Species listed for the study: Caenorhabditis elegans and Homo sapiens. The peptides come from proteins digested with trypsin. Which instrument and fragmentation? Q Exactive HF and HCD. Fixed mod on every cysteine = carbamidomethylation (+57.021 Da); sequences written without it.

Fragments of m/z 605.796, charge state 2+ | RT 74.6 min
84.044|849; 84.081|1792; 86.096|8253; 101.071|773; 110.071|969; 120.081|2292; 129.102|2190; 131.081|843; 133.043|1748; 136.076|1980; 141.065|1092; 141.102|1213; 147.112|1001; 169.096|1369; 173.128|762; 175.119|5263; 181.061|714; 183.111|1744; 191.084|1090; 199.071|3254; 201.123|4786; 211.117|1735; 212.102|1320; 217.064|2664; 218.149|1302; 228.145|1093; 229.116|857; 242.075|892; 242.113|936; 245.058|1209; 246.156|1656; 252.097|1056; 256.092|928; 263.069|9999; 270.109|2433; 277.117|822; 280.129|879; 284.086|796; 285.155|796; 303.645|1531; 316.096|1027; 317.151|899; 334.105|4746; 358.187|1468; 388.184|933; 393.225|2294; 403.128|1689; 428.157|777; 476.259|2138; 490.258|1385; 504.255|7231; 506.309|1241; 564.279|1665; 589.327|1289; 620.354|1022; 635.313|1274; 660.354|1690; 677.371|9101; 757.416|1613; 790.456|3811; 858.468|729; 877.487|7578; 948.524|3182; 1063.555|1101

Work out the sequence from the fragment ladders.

From precursor m/z 605.796 and charge 2+, the neutral mass comes to 1209.577 Da.

y series, read from the C-terminus, starting from water plus a proton (19.018):
y1 175.119: +156.101 = R
y2 246.156: +71.037 = A
y3 393.225: +147.069 = F
y4 506.309: +113.084 = L/I
y5 620.354: +114.045 = N
y6 677.371: +57.017 = G
y7 790.456: +113.085 = L/I
y8 877.487: +87.031 = S
y9 948.524: +71.037 = A
y10 1063.555: +115.031 = D
What remains between the final y ion and the whole peptide (MH+)? 147.03 = M(+15.99)

The b ladder begins at 1.007 (a proton) and is read from the N-terminus:
b2 263.069: +262.062 = a gap that fits D + M(+15.99), or M + M (order open)
b3 334.105: +71.036 = A

We match the spectrum to M[Oxidation]DASLGNLFAR, calculated mass 1209.581 Da. Telling L from I takes more than these masses.

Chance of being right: 99%
Marked peaks: 86.096 = immonium L/I, 120.081 = immonium F, 173.128 = int SL-CO, 175.119 = y1+, 183.111 = int SL-H2O, 199.071 = b2-CH4SO+, 201.123 = int SL, 228.145 = y2-H2O+, 245.058 = b2-H2O+, 246.156 = y2+, 263.069 = b2+, 270.109 = b3-CH4SO+, 285.155 = int LGN, 316.096 = b3-H2O+, 334.105 = b3+, 393.225 = y3+, 403.128 = b4-H2O+, 506.309 = y4+, 620.354 = y5+, 677.371 = y6+, 790.456 = y7+, 877.487 = y8+, 948.524 = y9+, 1063.555 = y10+